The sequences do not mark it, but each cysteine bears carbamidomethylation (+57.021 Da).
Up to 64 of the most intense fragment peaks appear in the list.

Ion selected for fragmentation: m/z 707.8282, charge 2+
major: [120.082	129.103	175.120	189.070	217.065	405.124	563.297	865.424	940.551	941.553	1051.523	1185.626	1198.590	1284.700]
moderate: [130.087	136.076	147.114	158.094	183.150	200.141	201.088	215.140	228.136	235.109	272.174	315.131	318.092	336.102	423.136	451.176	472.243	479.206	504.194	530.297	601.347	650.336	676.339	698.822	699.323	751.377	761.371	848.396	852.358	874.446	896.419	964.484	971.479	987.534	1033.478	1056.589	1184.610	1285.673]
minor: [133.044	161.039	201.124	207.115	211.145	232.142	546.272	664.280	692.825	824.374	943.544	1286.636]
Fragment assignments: y1 +R (175.120); y2 +G (232.142); y5 +PFS (563.297); y6 +S (650.336); y7 +T (751.377); y8 +N (865.424); y9 +V (964.484); y10 +S (1051.523); y11 +F (1198.590); b2 +M(ox)S(-h2o) (217.065); b6 (664.280); b8 +TS (852.358); y1-NH3 (158.094); y5-NH3 (546.272); y8-NH3 (848.396); a2 (189.070); precursor-H2O++ (698.822); precursor-NH3++ (699.323); imm F (120.082)
Proposed sequence: M(ox)S(-h2o)FSVNTSPFSGR
Est. probability: 0.90
Modified residues: oxidation on M1 and dehydration on S2 | Backbone bonds with an ion: 9 of 12 | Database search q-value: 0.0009

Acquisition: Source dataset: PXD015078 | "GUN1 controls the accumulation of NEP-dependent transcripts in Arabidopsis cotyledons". The specimen is from Arabidopsis thaliana. Recorded for this sample: strain: Col-0; genotype: wild type; material: seedlings (cotyledons); treatment: lincomycin; time: 6 days after sowing; extract: soluble protein fraction. The protease used was trypsin. Spectrometer: Q Exactive.